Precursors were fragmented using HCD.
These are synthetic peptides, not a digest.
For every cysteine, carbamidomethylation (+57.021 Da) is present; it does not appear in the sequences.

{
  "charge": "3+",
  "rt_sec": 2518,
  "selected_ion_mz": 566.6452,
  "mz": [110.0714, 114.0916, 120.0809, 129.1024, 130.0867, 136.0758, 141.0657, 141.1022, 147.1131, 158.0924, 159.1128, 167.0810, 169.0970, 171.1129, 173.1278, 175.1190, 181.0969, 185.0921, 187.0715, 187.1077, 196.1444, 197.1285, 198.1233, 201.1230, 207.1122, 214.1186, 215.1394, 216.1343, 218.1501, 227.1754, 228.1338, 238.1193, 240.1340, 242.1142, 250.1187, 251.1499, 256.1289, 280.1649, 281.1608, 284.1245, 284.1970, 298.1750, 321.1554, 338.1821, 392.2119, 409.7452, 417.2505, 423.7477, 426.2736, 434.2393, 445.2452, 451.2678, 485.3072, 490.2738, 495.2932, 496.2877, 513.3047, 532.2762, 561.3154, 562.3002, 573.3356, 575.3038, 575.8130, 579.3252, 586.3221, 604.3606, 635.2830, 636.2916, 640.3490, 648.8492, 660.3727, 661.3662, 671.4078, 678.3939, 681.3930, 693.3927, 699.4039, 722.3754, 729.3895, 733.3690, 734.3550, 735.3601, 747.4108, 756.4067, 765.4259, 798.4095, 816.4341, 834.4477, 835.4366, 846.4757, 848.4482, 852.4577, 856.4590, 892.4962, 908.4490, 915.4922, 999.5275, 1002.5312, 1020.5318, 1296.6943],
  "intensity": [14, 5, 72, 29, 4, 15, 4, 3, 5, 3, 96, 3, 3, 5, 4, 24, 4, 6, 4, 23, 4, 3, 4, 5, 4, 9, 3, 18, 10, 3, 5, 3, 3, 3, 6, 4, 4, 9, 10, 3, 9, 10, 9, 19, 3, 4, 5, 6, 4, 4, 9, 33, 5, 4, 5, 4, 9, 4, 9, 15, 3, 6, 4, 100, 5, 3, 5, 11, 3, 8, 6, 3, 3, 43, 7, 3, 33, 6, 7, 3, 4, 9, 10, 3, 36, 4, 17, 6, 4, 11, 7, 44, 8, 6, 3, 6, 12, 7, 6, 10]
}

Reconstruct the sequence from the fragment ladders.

The precursor's neutral mass is 1696.914 Da, given m/z 566.6452 and charge 3+.

Reading the y ions from the C-terminus, with water plus a proton (19.018) as the start:
y1 175.1190: +156.1012 = R
y2 338.1821: +163.0631 = Y
y3 451.2678: +113.0857 = L/I
y4 579.3252: +128.0574 = Q
y5 678.3939: +99.0687 = V
y6 765.4259: +87.0320 = S
y7 852.4577: +87.0318 = S
y8 999.5275: +147.0698 = F
y? 1296.6943: +297.1668 = a gap that this step does not resolve
MH+ - last y ion: 401.23 = a gap that this step does not resolve

b series, read from the N-terminus, beginning at a proton (1.007):
b2 187.1077: +186.1004 = a gap that fits S + V (order open)
b? 586.3221: +399.2144 = a gap that this step does not resolve
b? 699.4039: +113.0818 = L/I
b? 846.4757: +147.0718 = F
b? 1020.5318: +174.0561 = tentatively S + S

Given the precursor mass, the b ion at 187.1077 and the y ion at 1296.6943 break bonds that are 215.13 apart: a gap that fits K + S (order open)
Given the precursor mass, the b ion at 586.3221 and the y ion at 1296.6943 break bonds that are 184.09 apart: a gap that fits P + S (order open)

These steps get as far as [gap 186.1004][gap 215.13][gap 184.09]LFSSVQLYR, leaving the gaps open. L = Leu or Ile.

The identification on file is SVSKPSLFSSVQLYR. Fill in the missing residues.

SV accounts for the 186.1004 gap (calc. 186.100).
SK accounts for the 215.13 gap (calc. 215.127).
PS accounts for the 184.09 gap (calc. 184.085).
Total: 1696.915 Da calculated, 1696.914 Da from the precursor.

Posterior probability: 99%
Annotation: {"immonium F": 120.0809, "immonium Y": 136.0758, "y1-NH3": 158.0924, "a2": 159.1128, "int. PS-H2O": 167.0810, "b2-H2O": 169.0970, "int. SL-CO": 173.1278, "y1": 175.1190, "int. PS": 185.0921, "b2": 187.1077, "int. SK-H2O": 198.1233, "int. SL": 201.1230, "int. SK": 216.1343, "int. VQ": 228.1338, "b3-H2O": 256.1289, "int. PSL-H2O": 280.1649, "int. PSL": 298.1750, "y2-NH3": 321.1554, "y2": 338.1821, "int. KPSL": 426.2736, "y3-NH3": 434.2393, "int. PSLF": 445.2452, "y3": 451.2678, "int. PSLFS": 532.2762, "y4-H2O": 561.3154, "y4-NH3": 562.3002, "y4": 579.3252, "b6": 586.3221, "y11^2": 648.8492, "y5-NH3": 661.3662, "a7": 671.4078, "y5": 678.3939, "b7-H2O": 681.3930, "b7": 699.4039, "y6-H2O": 747.4108, "y6": 765.4259, "y7-H2O": 834.4477, "y7-NH3": 835.4366, "b8": 846.4757, "y7": 852.4577, "b9-H2O": 915.4922, "y8": 999.5275, "b10-H2O": 1002.5312, "b10": 1020.5318, "y11": 1296.6943}